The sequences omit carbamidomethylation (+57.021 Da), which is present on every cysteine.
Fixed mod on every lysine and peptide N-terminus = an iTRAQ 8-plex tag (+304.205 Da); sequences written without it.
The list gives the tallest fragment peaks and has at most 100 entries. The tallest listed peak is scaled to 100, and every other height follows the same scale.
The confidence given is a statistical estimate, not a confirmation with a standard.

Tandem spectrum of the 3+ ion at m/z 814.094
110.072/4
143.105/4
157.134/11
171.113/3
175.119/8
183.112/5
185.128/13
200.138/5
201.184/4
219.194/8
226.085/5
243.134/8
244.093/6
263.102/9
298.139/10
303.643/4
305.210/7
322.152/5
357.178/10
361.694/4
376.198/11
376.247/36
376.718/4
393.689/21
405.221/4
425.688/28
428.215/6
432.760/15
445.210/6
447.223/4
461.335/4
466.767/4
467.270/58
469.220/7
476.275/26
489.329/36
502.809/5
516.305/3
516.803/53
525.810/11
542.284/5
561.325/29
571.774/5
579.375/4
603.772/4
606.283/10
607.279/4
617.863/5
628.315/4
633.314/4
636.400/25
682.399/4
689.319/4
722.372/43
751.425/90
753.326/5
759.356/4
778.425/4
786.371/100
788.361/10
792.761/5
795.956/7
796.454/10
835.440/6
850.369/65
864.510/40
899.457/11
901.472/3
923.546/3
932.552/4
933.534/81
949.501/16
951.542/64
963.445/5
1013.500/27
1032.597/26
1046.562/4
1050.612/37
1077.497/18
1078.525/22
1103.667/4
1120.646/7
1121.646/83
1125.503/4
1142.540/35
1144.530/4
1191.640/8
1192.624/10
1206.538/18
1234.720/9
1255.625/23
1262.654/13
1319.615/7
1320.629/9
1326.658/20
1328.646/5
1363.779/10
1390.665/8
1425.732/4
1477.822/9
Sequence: ALFDLSVAIENLPM(ox)HFM(ox)R
Confidence in the match: 0.99
Competing matches: -
Elemental formula: C103[13C]7H174N27[15N]O30S2
Calculated mass: 2439.2597 Da
Share of listed intensity explained: 69%
Bond coverage: 17 of 17
Protein match: Uncharacterized protein (PHATRDRAFT_26635, B7FV45)
Measured neutral mass: 2439.260 Da
Peak labels: 175.119 [y1], 322.152 [y2], 469.220 [y3], 606.283 [y4], 303.643 [y4++], 753.326 [y5], 850.369 [y6], 425.688 [y6++], 963.445 [y7], 1077.497 [y8], 1206.538 [y9], 603.772 [y9++], 1319.615 [y10], 1390.665 [y11], 376.247 [b1], 489.329 [b2], 636.400 [b3], 751.425 [b4], 864.510 [b5], 951.542 [b6], 1050.612 [b7], 1121.646 [b8], 1234.720 [b9], 1363.779 [b10], 1477.822 [b11], 405.221 [y3-CH4SO], 542.284 [y4-CH4SO], 689.319 [y5-CH4SO], 786.371 [y6-CH4SO], 393.689 [y6-CH4SO++], 899.457 [y7-CH4SO], 1013.500 [y8-CH4SO], 1142.540 [y9-CH4SO], 571.774 [y9-CH4SO++], 1255.625 [y10-CH4SO], 1326.658 [y11-CH4SO], 1425.732 [y12-CH4SO], 933.534 [b6-H2O], 1032.597 [b7-H2O], 461.335 [a2], 923.546 [a6], 792.761 [precursor-CH4SO+++], 157.134 [AI-CO internal], 171.113 [VA internal], 185.128 [AI internal], 243.134 [IE internal], 244.093 [EN internal], 263.102 [FD internal], 357.178 [IEN internal], 428.215 [AIEN internal], 110.072 [immonium H], 305.210 [cleaved tag], 1320.629 [y10 isotope]

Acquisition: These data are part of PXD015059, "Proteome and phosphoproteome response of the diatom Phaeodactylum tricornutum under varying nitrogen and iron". Origin (species): Phaeodactylum tricornutum. Experimental condition: material: cells. The peptides result from digestion with trypsin. Acquired on LTQ Orbitrap Velos.